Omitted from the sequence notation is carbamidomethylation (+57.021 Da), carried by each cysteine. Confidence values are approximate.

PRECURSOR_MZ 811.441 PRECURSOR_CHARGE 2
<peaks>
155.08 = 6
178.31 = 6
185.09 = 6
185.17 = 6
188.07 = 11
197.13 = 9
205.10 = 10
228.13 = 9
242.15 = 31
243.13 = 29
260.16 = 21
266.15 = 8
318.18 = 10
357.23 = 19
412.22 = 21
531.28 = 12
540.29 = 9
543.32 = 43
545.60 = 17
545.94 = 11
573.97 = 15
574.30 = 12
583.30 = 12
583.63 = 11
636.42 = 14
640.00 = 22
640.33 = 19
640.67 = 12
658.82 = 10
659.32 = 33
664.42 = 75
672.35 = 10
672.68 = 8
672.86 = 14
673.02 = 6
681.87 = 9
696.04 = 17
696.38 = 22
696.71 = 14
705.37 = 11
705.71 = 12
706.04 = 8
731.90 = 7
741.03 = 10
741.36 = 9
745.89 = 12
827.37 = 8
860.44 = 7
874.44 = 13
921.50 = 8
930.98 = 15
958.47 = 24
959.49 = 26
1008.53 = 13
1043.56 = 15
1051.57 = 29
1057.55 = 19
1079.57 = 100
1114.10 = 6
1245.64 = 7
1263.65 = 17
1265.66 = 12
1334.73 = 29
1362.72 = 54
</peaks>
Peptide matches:
1. SRLPPLPCSAPSVQL, probability 0.99
Bonds covered: 8 of 14 | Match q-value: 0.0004 | Taxon: Homo sapiens | Neutral mass: 1620.867 Da
Marked peaks: 260.16 y2, 543.32 y5, 958.47 y9, 1265.66 y12, 357.23 b3, 664.42 b6, 921.50 b8, 1008.53 b9, 1079.57 b10, 540.29 b10^2, 1263.65 b12, 1362.72 b13, 681.87 b13^2, 745.89 b14^2, 242.15 y2-18, 243.13 y2-17, 531.28 b10-18^2, 1245.64 b12-18, 672.86 b13-18^2, 636.42 a6, 1051.57 a10, 1334.73 a13, 185.09 int. PS, 228.13 int. VQ, 412.22 int. PSVQ

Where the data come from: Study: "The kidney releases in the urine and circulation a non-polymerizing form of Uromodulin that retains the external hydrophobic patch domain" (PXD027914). Origin (species): Homo sapiens. Proteolysis: chymotrypsin. Precursor fragmentation: HCD.